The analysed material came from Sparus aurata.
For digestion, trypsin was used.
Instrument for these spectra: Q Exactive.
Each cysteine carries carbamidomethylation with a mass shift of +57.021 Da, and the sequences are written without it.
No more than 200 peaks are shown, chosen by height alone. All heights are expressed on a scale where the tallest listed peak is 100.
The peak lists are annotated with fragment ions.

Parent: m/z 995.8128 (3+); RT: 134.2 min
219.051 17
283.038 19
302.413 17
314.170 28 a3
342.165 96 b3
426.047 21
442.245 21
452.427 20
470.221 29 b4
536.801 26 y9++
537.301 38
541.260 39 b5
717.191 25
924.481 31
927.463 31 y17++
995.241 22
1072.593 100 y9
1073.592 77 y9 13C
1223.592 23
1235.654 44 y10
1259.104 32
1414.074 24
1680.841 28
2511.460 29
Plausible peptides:
#1 (ac)-ADLQAEFESVSSGASQTYPIQCSALRK (60%)
Measured neutral mass: 2984.417 Da